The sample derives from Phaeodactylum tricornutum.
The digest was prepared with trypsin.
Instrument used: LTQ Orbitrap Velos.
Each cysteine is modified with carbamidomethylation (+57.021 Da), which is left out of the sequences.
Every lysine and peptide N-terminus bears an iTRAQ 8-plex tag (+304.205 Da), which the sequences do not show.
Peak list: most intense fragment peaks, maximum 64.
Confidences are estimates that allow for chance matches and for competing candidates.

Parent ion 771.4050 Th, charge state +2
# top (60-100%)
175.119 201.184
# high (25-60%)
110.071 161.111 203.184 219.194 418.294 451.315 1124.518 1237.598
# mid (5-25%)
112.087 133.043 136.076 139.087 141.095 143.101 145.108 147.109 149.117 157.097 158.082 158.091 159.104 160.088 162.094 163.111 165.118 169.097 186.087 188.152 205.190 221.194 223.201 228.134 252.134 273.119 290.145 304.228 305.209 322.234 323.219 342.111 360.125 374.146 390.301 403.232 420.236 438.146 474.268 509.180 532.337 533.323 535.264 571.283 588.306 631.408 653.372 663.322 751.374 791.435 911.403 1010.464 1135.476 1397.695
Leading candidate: LNVCYNAIDR
Match confidence: 0.99
Chemical formula: C59[13C]7H108N19[15N]O20S | Calculated monoisotopic mass: 1540.7975 Da | Error: -1.3 ppm | Share of listed intensity explained: 35% | Taxon: Phaeodactylum tricornutum | Observed mass: 1540.795 Da
Ion assignments: 112.087 imm. R-NH3 | 133.043 imm. C(cam) | 136.076 imm. Y | 158.091 y1-NH3 | 175.119 y1 | 273.119 y2-NH3 | 290.145 y2 | 374.146 internal-NVC | 390.301 a1 | 403.232 y3 | 418.294 b1 | 438.146 internal-CYN | 474.268 y4 | 509.180 internal-CYNA | 532.337 b2 | 571.283 y5-NH3 | 588.306 y5 | 631.408 b3 | 751.374 y6 | 791.435 b4 | 911.403 y7 | 1010.464 y8 | 1124.518 y9